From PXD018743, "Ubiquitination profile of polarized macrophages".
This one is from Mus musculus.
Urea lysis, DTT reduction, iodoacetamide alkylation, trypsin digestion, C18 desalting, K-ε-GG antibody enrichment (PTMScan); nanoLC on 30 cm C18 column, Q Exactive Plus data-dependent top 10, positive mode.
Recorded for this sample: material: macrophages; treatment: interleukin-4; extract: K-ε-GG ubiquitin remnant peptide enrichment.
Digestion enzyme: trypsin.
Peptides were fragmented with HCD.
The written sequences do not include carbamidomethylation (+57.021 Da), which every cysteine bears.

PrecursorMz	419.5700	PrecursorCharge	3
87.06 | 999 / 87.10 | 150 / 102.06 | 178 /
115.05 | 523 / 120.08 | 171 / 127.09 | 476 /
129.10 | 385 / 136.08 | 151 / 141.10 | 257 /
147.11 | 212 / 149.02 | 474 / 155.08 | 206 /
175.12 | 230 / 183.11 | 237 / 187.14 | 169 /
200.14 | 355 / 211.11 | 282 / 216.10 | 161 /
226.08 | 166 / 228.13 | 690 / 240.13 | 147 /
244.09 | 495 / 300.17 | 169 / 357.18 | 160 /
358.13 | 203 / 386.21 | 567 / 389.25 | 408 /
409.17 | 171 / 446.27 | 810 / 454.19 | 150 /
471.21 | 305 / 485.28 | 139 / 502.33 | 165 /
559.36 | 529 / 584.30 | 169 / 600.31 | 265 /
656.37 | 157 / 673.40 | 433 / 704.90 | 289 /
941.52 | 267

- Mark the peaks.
  147.11  y1 +K
389.25  y2 +K[GG]
446.27  y3 +G
559.36  y4 +L
673.40  y5 +N
228.13  b2 +LN
357.18  b3 +E
584.30  b5 +NI
129.10  y1-H2O
656.37  y5-NH3
211.11  b2-NH3
454.19  b4-NH3
200.14  a2
358.13  int. NEN
87.06  immonium N
102.06  immonium E

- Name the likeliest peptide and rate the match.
  LNENINLGK[GG]K (prob. 0.99)

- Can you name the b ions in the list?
  b2, b3 and b5.